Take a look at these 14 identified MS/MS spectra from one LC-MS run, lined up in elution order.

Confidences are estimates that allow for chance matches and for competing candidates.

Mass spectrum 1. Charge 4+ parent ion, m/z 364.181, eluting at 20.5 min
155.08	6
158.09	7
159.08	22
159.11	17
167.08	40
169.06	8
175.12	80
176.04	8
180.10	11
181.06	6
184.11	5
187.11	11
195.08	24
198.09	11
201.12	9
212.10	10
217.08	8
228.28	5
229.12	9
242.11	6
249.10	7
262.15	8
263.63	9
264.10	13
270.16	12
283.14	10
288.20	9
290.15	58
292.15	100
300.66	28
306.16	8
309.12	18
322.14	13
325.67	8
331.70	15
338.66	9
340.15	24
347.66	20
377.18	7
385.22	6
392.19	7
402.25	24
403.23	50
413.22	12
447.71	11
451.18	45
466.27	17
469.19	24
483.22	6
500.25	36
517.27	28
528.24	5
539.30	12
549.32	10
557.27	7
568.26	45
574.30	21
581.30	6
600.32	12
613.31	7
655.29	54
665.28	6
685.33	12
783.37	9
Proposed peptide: IKDEGQDEHNIR [highly likely]
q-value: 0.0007; Source protein: Tubulin-specific chaperone A (A0A8R2G8W0); Residues whose order the peaks leave open: I1-Q6, D7-E8
Fragment matches:
175.12	y1
288.20	y2
402.25	y3
539.30	y4
270.16	y4²⁺
783.37	y6
392.19	y6²⁺
158.09	y1-NH3
385.22	y3-NH3
325.67	y5-H2O²⁺
447.71	y7-NH3²⁺

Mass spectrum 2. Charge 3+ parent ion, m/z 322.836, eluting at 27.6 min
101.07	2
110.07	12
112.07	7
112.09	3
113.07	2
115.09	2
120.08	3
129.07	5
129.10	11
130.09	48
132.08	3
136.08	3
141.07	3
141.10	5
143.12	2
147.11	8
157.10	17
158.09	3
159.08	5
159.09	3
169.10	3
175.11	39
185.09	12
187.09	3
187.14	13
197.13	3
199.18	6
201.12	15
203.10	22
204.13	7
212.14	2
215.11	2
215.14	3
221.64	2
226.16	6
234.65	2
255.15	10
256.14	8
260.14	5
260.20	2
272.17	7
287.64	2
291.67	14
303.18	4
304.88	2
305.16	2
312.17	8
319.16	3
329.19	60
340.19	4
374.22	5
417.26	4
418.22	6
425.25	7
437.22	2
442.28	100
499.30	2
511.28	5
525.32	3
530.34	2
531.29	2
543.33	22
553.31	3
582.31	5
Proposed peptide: TWPAHAQR [highly likely]
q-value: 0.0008; Residues whose order the peaks leave open: T1-W2, Q7-R8
Fragment matches:
303.18	y2
374.22	y3
511.28	y4
256.14	y4²⁺
582.31	y5
340.19	y6²⁺
158.09	y1-NH3
260.14	a2
101.07	imm(Q)
110.07	imm(H)
112.09	imm(R-NH3)
159.09	imm(W)

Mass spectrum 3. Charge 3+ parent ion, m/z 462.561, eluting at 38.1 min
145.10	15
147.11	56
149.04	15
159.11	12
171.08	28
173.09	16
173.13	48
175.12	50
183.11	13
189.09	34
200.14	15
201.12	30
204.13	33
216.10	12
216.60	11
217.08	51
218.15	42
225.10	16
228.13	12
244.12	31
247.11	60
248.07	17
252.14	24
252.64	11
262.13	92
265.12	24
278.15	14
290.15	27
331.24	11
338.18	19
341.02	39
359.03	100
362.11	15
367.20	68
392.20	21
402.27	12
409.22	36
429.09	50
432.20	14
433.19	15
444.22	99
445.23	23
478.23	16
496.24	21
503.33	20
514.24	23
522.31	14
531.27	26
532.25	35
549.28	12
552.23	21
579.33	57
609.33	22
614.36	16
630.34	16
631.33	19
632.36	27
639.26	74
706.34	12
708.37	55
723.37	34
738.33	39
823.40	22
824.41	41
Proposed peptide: QPHSVVVSC[Carbamidomethyl]NMK [almost certain]
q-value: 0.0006; Source protein: Developmentally-regulated GTP-binding protein 2 (101739147, A0A8R2AQA5); Residues whose order the peaks leave open: Q1-V5
Fragment matches:
147.11	y1
278.15	y2
392.20	y3
552.23	y4
639.26	y5
738.33	y6
549.28	b5
432.20	b4-H2O
216.60	b4-H2O²⁺
531.27	b5-H2O
532.25	b5-NH3
630.34	b6-H2O
631.33	b6-NH3
409.22	b8-NH3²⁺
362.11	int. SC[Carbamidomethyl]N

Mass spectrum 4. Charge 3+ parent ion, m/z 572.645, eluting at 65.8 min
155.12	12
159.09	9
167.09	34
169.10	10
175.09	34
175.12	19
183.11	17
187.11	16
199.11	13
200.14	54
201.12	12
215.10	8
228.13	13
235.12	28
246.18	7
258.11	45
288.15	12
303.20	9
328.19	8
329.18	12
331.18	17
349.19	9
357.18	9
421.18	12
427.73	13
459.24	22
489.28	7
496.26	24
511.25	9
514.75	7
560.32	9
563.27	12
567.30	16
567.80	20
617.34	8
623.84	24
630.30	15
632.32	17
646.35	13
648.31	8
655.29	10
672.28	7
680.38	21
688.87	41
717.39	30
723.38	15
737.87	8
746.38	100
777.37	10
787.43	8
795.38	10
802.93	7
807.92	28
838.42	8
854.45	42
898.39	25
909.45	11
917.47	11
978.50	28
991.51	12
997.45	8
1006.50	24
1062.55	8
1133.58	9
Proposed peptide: AADVLLAAHHASEAALR [almost certain]
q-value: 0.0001; Source protein: Peptidase M24 domain-containing protein (101746307, A0A8R2AWE7); Residues whose order the peaks leave open: S12-L16
Fragment matches:
175.12	y1
646.35	y6
717.39	y7
854.45	y8
427.73	y8²⁺
991.51	y9
496.26	y9²⁺
1062.55	y10
1133.58	y11
567.30	y11²⁺
623.84	y12²⁺
680.38	y13²⁺
787.43	y15²⁺
258.11	b3
357.18	b4
329.18	a4
328.19	int. DVL
567.80	y11²⁺ isotope

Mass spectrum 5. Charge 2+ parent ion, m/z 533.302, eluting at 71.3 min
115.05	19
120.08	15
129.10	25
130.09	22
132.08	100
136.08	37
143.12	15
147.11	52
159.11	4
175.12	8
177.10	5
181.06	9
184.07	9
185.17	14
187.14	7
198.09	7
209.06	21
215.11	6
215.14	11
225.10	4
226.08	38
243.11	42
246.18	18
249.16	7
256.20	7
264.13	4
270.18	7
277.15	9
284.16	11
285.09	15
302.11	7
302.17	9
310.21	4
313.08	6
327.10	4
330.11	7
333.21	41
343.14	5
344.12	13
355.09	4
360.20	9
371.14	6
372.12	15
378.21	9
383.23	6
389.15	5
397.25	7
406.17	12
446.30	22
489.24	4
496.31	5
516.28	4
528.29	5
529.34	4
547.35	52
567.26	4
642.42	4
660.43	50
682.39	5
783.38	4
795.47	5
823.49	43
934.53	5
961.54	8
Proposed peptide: NQYLTLSVK [almost certain]
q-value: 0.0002; Source protein: 30K protein 4 (101747018, H9B437); Residues whose order the peaks leave open: N1-Q2
Fragment matches:
147.11	y1
246.18	y2
333.21	y3
446.30	y4
547.35	y5
660.43	y6
823.49	y7
243.11	b2
406.17	b3
129.10	y1-H2O
130.09	y1-NH3
215.14	y4-NH3²⁺
529.34	y5-H2O
642.42	y6-H2O
934.53	y8-NH3
225.10	b2-H2O
226.08	b2-NH3
389.15	b3-NH3
215.11	a2
249.16	int. YL-CO
277.15	int. YL
284.16	int. TLS-H2O
302.17	int. TLS
136.08	imm(Y)

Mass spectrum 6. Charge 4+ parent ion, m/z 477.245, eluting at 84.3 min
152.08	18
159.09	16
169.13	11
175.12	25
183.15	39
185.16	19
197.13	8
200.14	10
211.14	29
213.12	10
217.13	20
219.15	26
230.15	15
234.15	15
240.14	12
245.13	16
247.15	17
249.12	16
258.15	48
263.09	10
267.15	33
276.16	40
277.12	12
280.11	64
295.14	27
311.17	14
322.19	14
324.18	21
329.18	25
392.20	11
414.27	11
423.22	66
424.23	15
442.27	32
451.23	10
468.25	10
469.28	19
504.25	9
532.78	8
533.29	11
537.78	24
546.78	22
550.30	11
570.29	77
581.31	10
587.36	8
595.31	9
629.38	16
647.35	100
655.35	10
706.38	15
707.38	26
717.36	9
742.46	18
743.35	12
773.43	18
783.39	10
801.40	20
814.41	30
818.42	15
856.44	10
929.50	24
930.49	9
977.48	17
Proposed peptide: KAELEETKYPFFFEK [almost certain]
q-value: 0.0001; Source protein: glutathione transferase (GST sigma, Q5CCJ4); Residues whose order the peaks leave open: K1-A2, E5-T7, E14-K15
Fragment matches:
276.16	y2
423.22	y3
570.29	y4
717.36	y5
814.41	y6
977.48	y7
200.14	b2
329.18	b3
442.27	b4
801.40	b7
929.50	b8
546.78	b9²⁺
595.31	b10²⁺
258.15	y2-H2O
311.17	b3-H2O
213.12	b4-NH3²⁺
783.39	b7-H2O
392.20	b7-H2O²⁺
537.78	b9-H2O²⁺
414.27	a4

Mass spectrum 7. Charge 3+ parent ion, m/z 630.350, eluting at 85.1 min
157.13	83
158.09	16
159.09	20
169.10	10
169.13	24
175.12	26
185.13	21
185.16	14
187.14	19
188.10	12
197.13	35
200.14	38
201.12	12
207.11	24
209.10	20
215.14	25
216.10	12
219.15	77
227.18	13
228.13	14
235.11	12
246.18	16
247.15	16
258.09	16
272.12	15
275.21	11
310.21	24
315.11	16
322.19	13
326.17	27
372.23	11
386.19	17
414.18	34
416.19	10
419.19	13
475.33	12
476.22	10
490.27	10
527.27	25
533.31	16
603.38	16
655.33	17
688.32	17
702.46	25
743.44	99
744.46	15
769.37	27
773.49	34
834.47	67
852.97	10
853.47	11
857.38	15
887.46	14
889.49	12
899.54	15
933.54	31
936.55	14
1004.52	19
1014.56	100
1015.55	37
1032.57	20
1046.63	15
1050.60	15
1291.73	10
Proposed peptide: AIPC[Carbamidomethyl]GVLQNYAVQSLKK [almost certain]
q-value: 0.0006; Source protein: Uncharacterized protein (A0A8R1WPT2); Residues whose order the peaks leave open: A1-I2, P3-V6, L7-Q8, S14-L15
Fragment matches:
275.21	y2
475.33	y4
603.38	y5
702.46	y6
773.49	y7
936.55	y8
1050.60	y9
1291.73	y11
852.97	y15²⁺
185.13	b2
1032.57	y9-H2O
157.13	a2
853.47	y15²⁺ isotope

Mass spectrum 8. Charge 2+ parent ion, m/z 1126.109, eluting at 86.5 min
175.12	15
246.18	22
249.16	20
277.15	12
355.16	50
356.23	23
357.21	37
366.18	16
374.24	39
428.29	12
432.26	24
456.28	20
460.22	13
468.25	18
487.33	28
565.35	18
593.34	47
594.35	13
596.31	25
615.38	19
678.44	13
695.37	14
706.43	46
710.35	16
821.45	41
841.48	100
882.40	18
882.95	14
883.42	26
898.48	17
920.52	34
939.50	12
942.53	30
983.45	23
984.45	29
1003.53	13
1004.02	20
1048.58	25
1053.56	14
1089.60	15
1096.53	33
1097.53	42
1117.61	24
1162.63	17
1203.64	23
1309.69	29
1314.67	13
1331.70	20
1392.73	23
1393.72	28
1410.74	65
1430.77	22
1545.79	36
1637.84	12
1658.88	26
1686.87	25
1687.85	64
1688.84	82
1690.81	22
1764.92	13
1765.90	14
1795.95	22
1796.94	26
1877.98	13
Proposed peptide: KVEVHLDVQNFTPEQIQVK [almost certain]
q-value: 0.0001; Residues whose order the peaks leave open: K1-E3, P13-E14, V18-K19
Fragment matches:
246.18	y2
374.24	y3
487.33	y4
615.38	y5
841.48	y7
942.53	y8
1089.60	y9
1203.64	y10
1331.70	y11
1430.77	y12
1545.79	y13
1658.88	y14
1795.95	y15
898.48	y15²⁺
357.21	b3
456.28	b4
593.34	b5
706.43	b6
821.45	b7
920.52	b8
1048.58	b9
1162.63	b10
1309.69	b11
1410.74	b12
882.95	b15²⁺
1877.98	b16
939.50	b16²⁺
1003.53	b17²⁺
356.23	y3-H2O
1314.67	y11-NH3
1004.02	y17-NH3²⁺
1053.56	y18-NH3²⁺
1392.73	b12-H2O
1393.72	b12-NH3
565.35	a5
1117.61	p-NH3²⁺
355.16	int. PEQ
366.18	int. EVH
460.22	int. NFTP
468.25	int. PEQI
596.31	int. PEQIQ
695.37	int. PEQIQV
1796.94	y15 isotope

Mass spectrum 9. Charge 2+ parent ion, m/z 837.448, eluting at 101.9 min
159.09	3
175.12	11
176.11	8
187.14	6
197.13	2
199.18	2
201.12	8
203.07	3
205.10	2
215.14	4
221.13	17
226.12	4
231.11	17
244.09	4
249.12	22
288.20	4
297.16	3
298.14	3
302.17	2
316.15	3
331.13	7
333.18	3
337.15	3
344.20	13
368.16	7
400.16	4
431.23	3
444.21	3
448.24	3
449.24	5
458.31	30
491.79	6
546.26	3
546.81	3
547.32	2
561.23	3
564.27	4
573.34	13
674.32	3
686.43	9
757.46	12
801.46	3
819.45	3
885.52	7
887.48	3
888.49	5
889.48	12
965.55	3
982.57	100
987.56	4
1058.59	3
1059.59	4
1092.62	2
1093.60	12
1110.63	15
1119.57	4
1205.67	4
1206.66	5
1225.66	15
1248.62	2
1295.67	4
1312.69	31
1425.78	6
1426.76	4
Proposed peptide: FTISDQPQAIDGLLR [almost certain]
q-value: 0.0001; Source protein: TATA-binding protein interacting (TIP20) domain-containing protein (A0A8R2GDZ6); Residues whose order the peaks leave open: F1-T2, G12-L13
Fragment matches:
175.12	y1
288.20	y2
458.31	y4
573.34	y5
686.43	y6
757.46	y7
885.52	y8
982.57	y9
491.79	y9²⁺
1110.63	y10
1225.66	y11
1312.69	y12
1425.78	y13
249.12	b2
449.24	b4
564.27	b5
965.55	y9-NH3
1092.62	y10-H2O
1093.60	y10-NH3
546.81	y10-H2O²⁺
1295.67	y12-NH3
231.11	b2-H2O
344.20	b3-H2O
431.23	b4-H2O
546.26	b5-H2O
674.32	b6-H2O
221.13	a2
187.14	int. TI-CO
197.13	int. TI-H2O
201.12	int. IS
203.07	int. SD
215.14	int. TI
226.12	int. QP
244.09	int. DQ
297.16	int. PQA
298.14	int. ISD-H2O
302.17	int. TIS
316.15	int. ISD
331.13	int. SDQ
444.21	int. ISDQ

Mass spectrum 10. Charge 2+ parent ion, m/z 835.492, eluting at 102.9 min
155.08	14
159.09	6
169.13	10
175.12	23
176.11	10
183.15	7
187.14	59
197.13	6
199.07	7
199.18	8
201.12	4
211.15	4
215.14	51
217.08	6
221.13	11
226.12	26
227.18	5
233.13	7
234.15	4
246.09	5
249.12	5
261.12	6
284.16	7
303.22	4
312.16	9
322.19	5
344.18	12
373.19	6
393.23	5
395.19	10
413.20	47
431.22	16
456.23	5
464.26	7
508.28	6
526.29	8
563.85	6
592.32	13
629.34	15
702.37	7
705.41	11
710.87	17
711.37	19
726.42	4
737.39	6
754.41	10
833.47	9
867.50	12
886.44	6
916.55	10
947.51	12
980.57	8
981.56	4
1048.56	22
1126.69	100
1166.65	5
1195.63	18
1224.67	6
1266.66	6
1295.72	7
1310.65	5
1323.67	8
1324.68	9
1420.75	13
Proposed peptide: TIESIPLSTNAGLIIK [highly likely]
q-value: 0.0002; Residues whose order the peaks leave open: T1-I2, P6-L7, S8-K16
Fragment matches:
916.55	y9
1126.69	y11
563.85	y11²⁺
215.14	b2
344.18	b3
431.22	b4
197.13	b2-H2O
413.20	b4-H2O
526.29	b5-H2O
187.14	a2
Apparently also in the isolation window: FTPGAFTNQIQAAFR [z=2] - y1 175.12, b2 249.12, y2 322.19, y3 393.23, y4 464.26, y5 592.32, y6 705.41, y7 833.47, y8 947.51, y9 1048.56, y10 1195.63, y11 1266.66, y13 1420.75

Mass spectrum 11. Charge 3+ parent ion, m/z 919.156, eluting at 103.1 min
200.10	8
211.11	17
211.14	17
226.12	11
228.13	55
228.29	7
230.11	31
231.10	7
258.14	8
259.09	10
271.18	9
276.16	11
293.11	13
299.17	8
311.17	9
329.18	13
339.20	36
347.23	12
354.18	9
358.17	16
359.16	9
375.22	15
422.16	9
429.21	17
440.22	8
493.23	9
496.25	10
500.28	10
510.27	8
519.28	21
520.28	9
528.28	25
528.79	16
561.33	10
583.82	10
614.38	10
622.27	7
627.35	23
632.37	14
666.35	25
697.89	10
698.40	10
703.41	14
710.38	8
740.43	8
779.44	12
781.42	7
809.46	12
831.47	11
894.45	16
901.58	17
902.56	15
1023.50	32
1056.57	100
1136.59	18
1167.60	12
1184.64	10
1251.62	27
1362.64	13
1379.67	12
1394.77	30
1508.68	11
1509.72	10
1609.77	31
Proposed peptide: TQQAVVISLYEEPIQPQQAASVVEK [almost certain]
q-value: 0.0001; Source protein: Profilin (Q68HB4); Residues whose order the peaks leave open: T1-Q2, S8-E12, P13-I14, P16-Q18, S21-V22, E24-K25
Fragment matches:
276.16	y2
375.22	y3
561.33	y5
703.41	y7
1056.57	y10
528.79	y10²⁺
1184.64	y11
1394.77	y13
697.89	y13²⁺
230.11	b2
358.17	b3
429.21	b4
528.28	b5
627.35	b6
740.43	b7
258.14	y2-H2O
520.28	y10-NH3²⁺
1167.60	y11-NH3
583.82	y11-H2O²⁺
510.27	b5-H2O
809.46	b8-H2O
500.28	a5
200.10	int. QA
211.14	int. PI
226.12	int. QP
231.10	int. EE-CO
259.09	int. EE
293.11	int. YE
299.17	int. QAV
329.18	int. AASV
339.20	int. PIQ
354.18	int. QPQ
422.16	int. YEE
493.23	int. SLYE
496.25	int. PQQAA

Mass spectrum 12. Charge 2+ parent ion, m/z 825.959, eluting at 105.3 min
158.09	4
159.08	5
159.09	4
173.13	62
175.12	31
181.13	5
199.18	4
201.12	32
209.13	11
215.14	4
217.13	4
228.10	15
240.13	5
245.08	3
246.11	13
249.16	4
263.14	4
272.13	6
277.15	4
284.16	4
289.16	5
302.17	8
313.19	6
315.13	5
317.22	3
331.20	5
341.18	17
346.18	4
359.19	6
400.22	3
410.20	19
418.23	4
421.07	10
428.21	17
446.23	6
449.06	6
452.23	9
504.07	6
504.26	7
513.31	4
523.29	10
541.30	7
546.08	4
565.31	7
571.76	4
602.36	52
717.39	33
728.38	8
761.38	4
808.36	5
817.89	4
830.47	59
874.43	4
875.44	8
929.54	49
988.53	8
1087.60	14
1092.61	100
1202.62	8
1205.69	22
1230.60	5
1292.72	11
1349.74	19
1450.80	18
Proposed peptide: SITGSIYVIDGGSLLR [almost certain]
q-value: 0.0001; Source protein: Ketoreductase domain-containing protein (101736202, A0A8R1WN93); Residues whose order the peaks leave open: S1-I2, G11-L15
Fragment matches:
175.12	y1
602.36	y6
717.39	y7
830.47	y8
929.54	y9
1092.61	y10
1205.69	y11
1292.72	y12
1349.74	y13
1450.80	y14
201.12	b2
302.17	b3
359.19	b4
446.23	b5
158.09	y1-NH3
284.16	b3-H2O
341.18	b4-H2O
428.21	b5-H2O
541.30	b6-H2O
173.13	a2
331.20	a4
418.23	a5
159.08	int. TG
215.14	int. IT
228.10	int. TGS-H2O
246.11	int. TGS
249.16	int. IY-CO
263.14	int. YV
277.15	int. IY

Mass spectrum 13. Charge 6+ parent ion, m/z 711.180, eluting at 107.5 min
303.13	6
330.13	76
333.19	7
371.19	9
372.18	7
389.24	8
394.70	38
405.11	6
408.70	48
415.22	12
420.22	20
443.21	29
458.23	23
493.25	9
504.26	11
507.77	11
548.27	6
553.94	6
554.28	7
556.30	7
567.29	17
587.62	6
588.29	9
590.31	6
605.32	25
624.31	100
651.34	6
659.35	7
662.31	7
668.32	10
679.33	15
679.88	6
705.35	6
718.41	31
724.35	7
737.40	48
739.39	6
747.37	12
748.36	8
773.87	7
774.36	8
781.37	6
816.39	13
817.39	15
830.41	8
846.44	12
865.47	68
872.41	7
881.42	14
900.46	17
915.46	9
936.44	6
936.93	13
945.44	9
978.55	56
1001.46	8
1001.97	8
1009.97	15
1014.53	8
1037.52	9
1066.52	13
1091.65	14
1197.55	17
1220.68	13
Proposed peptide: HLNQWHVVC[Carbamidomethyl]EDKLTIEQIEQEANHIC[Carbamidomethyl]HYLGFSSAR [almost certain]
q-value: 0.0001; Residues whose order the peaks leave open: H1-Q4, C9-K12, I15-I18, E21-A22, H24-I25, S33-R35
Fragment matches:
333.19	y3
420.22	y4
567.29	y5
624.31	y6
737.40	y7
900.46	y8
1037.52	y9
1197.55	y10
724.35	y12²⁺
781.37	y13²⁺
881.42	y15²⁺
945.44	y16²⁺
1009.97	y17²⁺
493.25	b4
679.33	b5
816.39	b6
408.70	b6²⁺
915.46	b7
458.23	b7²⁺
1014.53	b8
507.77	b8²⁺
773.87	b12²⁺
830.41	b13²⁺
553.94	b13³⁺
587.62	b14³⁺
936.44	y16-H2O²⁺
936.93	y16-NH3²⁺
1001.46	y17-NH3²⁺
662.31	b5-NH3
872.41	b14-NH3²⁺
651.34	a5
371.19	int. IEQ
405.11	int. C[Carbamidomethyl]ED
774.36	b12²⁺ isotope
Apparently also in the isolation window: AEEILFLTDIEK [z=2] - b3 330.13, y3 389.24, b4 443.21, y4 504.26, b5 556.30, y5 605.32, y7 865.47, y8 978.55, y10 1220.68

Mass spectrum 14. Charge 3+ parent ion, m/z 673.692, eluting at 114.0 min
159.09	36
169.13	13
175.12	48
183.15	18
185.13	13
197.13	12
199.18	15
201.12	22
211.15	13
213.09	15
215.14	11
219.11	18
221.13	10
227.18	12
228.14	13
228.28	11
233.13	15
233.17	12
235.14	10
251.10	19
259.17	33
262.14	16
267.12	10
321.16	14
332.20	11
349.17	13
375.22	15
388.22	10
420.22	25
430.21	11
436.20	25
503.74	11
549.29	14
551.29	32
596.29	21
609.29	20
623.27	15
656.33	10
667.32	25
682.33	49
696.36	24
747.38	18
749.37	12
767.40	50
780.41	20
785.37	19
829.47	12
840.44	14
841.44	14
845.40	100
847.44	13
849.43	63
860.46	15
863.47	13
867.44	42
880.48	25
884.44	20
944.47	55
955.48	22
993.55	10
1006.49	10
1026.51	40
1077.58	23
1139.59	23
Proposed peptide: KPVESDEVAALIAFLSSDK [almost certain]
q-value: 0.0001; Source protein: Ketoreductase domain-containing protein (101736202, A0A8R1WN93); Residues whose order the peaks leave open: K1-D6, D18-K19
Fragment matches:
262.14	y2
349.17	y3
436.20	y4
549.29	y5
696.36	y6
767.40	y7
880.48	y8
993.55	y9
656.33	b6
785.37	b7
884.44	b8
955.48	b9
1026.51	b10
1139.59	b11
332.20	int. IAF

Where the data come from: The sample was prepared from Bombyx mori. Sample details: material: whole animal; time: egg, freshly laid (white); stage: egg. Enzyme used for proteolysis: trypsin. Note that the data were acquired on Orbitrap Exploris 480 with HCD fragmentation.